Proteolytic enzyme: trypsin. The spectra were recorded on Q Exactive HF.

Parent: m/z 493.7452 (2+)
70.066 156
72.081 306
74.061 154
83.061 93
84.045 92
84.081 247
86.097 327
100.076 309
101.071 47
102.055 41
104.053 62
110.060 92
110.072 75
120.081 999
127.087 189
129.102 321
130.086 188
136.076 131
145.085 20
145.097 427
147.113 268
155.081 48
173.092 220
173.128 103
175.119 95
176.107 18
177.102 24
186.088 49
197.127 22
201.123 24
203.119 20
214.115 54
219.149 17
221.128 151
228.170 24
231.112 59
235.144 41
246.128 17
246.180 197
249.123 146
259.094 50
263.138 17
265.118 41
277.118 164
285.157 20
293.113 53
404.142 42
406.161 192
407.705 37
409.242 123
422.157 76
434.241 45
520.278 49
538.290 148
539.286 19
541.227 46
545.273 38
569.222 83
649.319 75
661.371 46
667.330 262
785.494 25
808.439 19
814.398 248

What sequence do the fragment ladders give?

The precursor m/z of 493.7452 at charge 2+ translates to a neutral mass of 985.476 Da.

y series, read from the C-terminus, beginning at water plus a proton (19.018):
y1 147.113: +128.095 = K
y2 246.180: +99.067 = V
y3 409.242: +163.062 = Y
y4 538.290: +129.048 = E
y5 667.330: +129.040 = E
y6 814.398: +147.068 = F
From the end of the y ladder to the whole peptide (MH+): 172.09 = a gap consistent with A + T

Sequence with mass gaps: [gap 172.09]FEEYVK.

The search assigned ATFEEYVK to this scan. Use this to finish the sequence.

The gap of 172.09 is AT, calculated 172.085.
Total: 985.476 Da calculated, 985.476 Da from the precursor.

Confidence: high
Identified fragments: 72.081 [V immonium], 74.061 [T immonium], 84.045 [E-H2O immonium], 84.081 [K-NH3 immonium], 102.055 [E immonium], 120.081 [F immonium], 129.102 [y1-H2O], 130.086 [y1-NH3], 136.076 [Y immonium], 145.097 [a2], 147.113 [y1], 155.081 [b2-H2O], 173.092 [b2], 221.128 [int. TF-CO], 228.170 [y2-H2O], 231.112 [int. TF-H2O], 235.144 [int. YV-CO], 246.180 [y2], 249.123 [int. TF], 259.094 [int. EE], 263.138 [int. YV], 265.118 [int. EY-CO], 277.118 [int. FE], 293.113 [int. EY], 404.142 [int. EEY-H2O], 406.161 [int. FEE], 407.705 [y6 2+], 409.242 [y3], 422.157 [int. EEY], 520.278 [y4-H2O], 538.290 [y4], 569.222 [int. FEEY], 649.319 [y5-H2O], 667.330 [y5], 814.398 [y6]